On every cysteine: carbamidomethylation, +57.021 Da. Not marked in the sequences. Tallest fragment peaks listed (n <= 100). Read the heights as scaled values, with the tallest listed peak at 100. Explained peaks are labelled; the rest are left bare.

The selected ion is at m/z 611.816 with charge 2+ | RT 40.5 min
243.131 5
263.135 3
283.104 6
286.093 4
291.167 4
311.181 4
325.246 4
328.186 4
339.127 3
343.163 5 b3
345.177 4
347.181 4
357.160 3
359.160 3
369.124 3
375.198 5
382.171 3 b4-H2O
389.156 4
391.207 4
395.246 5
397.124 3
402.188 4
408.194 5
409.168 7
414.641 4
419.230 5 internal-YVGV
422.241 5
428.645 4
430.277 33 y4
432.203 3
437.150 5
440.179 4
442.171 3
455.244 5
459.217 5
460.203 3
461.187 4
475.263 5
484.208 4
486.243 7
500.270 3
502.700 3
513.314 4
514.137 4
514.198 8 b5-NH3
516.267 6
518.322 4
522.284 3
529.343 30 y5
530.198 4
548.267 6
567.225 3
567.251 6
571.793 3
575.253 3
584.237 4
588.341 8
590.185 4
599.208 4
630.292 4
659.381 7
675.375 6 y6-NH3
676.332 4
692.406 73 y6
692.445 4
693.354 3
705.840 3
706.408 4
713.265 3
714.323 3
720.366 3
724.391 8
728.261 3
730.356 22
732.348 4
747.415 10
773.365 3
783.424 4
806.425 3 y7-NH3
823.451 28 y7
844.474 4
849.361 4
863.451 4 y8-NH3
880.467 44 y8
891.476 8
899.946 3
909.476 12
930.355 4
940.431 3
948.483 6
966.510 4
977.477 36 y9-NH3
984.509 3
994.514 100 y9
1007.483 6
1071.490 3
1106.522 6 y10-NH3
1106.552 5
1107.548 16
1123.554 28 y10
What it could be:
#1 VENGMYVGVVR (99%)
Mods: none; Elemental formula: C53H87N15O16S; Calculated monoisotopic mass: 1221.6176 Da; Intensity explained: 51%; Bonds covered: 7 of 10; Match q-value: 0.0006; Protein: Fibulin-1 (fbln1, A0A8D0D4E3); Location: 638-648

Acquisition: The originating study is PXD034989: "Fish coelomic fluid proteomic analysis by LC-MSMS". Protein digestion was performed with trypsin. Mass spectrometer: timsTOF Pro.